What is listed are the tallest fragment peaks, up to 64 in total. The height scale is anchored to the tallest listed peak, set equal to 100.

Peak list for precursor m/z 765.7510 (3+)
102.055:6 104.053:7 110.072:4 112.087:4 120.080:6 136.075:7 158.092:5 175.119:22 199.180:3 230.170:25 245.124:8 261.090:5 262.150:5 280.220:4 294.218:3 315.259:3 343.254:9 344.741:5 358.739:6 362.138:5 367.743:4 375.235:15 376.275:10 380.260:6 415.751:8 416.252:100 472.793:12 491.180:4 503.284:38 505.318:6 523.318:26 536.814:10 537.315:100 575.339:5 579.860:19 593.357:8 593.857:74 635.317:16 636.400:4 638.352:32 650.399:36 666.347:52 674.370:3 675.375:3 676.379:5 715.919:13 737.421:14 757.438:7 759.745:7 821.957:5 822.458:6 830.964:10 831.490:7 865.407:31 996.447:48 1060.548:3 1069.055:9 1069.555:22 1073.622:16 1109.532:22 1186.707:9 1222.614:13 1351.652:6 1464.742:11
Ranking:
- (tmt)-K(tmt)EDLELIMTEMEISR: almost certain
PTMs: a TMT 6/10/11-plex tag on the N-terminus and a TMT 6/10/11-plex tag on K1
Share of listed intensity explained: 67%
Bond coverage: 12 of 14
Observed mass: 2294.231 Da
Fragment ions: [(102.055, "imm(E)"), (104.053, "imm(M)"), (112.087, "imm(R-NH3)"), (158.092, "y1-NH3"), (175.119, "y1"), (230.170, "intact tag"), (245.124, "y2-NH3"), (261.090, "int EM"), (262.150, "y2"), (294.218, "b1(2+)"), (358.739, "b2(2+)"), (362.138, "int MTE"), (375.235, "y3"), (416.252, "b3(2+)"), (472.793, "b4(2+)"), (491.180, "int TEME"), (537.315, "b5(2+)"), (593.857, "b6(2+)"), (635.317, "y5"), (650.399, "b7(2+)"), (715.919, "b8(2+)"), (757.438, "b9-H2O(2+)"), (759.745, "parent-H2O(3+)"), (821.957, "b10-H2O(2+)"), (822.458, "b10-NH3(2+)"), (830.964, "b10(2+)"), (831.490, "b3"), (865.407, "y7"), (996.447, "y8"), (1073.622, "b5"), (1109.532, "y9"), (1186.707, "b6"), (1222.614, "y10"), (1351.652, "y11"), (1464.742, "y12")]

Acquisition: The sample was sourced from Rattus norvegicus. The peptides come from proteins digested with trypsin. Data were collected on LTQ Orbitrap Elite.